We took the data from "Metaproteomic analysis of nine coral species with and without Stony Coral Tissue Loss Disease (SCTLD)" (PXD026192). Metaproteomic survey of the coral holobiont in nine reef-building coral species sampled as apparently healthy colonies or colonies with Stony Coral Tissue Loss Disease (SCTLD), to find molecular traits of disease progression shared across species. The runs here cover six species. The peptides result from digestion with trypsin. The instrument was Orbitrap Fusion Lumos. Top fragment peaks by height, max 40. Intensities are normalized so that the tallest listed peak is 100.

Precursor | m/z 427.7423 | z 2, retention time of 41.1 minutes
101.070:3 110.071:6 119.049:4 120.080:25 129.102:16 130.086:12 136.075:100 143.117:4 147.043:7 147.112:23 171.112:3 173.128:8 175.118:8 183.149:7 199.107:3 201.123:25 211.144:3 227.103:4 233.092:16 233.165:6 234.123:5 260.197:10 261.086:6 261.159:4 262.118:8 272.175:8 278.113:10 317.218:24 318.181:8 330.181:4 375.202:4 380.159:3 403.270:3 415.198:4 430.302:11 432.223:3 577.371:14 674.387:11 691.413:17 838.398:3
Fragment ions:
147.11 y1 +K
260.20 y2 +L
317.22 y3 +G
430.30 y4 +I
577.37 y5 +F
691.41 y6 +N
278.11 b2 +YN
129.10 y1-H2O
130.09 y1-NH3
674.39 y6-NH3
261.09 b2-NH3
143.12 int(IG-CO)
171.11 int(IG)
233.17 int(FI-CO)
234.12 int(NF-CO)
261.16 int(FI)
262.12 int(NF)
318.18 int(FIG)
375.20 int(NFI)
432.22 int(NFIG)
120.08 F immonium
136.08 Y immonium
Suggested sequence: YNFIGLK (confidence 99%)
Modified residues: none | Chemical formula: C42H63N9O10 | Calculated monoisotopic mass: 853.4698 Da | Explained intensity: 73% | Bond coverage: 6 of 6 | Measured neutral mass: 853.470 Da